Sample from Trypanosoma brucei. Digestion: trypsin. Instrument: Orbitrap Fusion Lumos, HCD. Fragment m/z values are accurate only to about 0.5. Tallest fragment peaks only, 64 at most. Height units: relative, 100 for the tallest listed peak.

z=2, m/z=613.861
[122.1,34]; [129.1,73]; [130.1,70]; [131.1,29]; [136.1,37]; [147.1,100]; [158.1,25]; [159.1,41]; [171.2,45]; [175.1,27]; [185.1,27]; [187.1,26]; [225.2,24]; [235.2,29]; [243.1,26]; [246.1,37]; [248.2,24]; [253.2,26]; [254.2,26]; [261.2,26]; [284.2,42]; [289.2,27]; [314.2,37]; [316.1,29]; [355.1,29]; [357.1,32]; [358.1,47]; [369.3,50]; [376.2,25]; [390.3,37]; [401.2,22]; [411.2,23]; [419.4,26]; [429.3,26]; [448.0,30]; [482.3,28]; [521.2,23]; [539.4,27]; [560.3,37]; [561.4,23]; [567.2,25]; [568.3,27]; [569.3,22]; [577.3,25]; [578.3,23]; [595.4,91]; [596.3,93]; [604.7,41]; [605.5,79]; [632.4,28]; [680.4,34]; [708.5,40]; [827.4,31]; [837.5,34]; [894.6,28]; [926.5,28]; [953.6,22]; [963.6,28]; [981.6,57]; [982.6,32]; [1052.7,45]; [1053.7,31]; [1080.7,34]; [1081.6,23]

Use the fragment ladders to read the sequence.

The 2+ precursor at m/z 613.861 corresponds to a neutral mass of 1225.707 Da.

y ions, from the C-terminus, starting at water plus a proton (19.018):
y1 147.1: +128.1 = K/Q
y2 246.1: +99.0 = V
y4 390.3: +144.2 = possibly G + S (order not shown)
y6 632.4: +242.1 = possibly E + L/I, or K/Q + N (order not shown)
Spacing between the final y ion and MH+: 594.3 = an unread stretch

b ladder, starting at 1.007 for a proton, read from the N-terminus:
b2 254.2: +253.2 = possibly P + R (order not shown)
b3 369.3: +115.1 = D
b4 482.3: +113.0 = L/I
b5 595.4: +113.1 = L/I
b6 708.5: +113.1 = L/I
b7 837.5: +129.0 = E
b8 894.6: +57.1 = G
b9 981.6: +87.0 = S
b10 1080.7: +99.1 = V
Remainder from the last b ion to MH+ minus water: 128.0 = K/Q

From these steps alone: {253.2}DLLLEGSV(K/Q). Leu and Ile weigh the same, so both are written L.

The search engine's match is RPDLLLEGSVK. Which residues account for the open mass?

Gap 253.2 -> RP (253.154)
The peptide's calculated mass is 1225.703 Da.

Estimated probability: 99%
Ions assigned: 147.1 y1+ +K | 246.1 y2+ +V | 390.3 y4+ +GS | 632.4 y6+ +LE | 254.2 b2+ +RP | 369.3 b3+ +D | 482.3 b4+ +L | 595.4 b5+ +L | 708.5 b6+ +L | 837.5 b7+ +E | 419.4 b7++ | 894.6 b8+ +G | 981.6 b9+ +S | 1080.7 b10+ +V | 577.3 b5-H2O+ | 963.6 b9-H2O+ | 129.1 a1+ | 953.6 a9+ | 604.7 parent-H2O++ | 982.6 b9+ 13C | 1081.6 b10+ 13C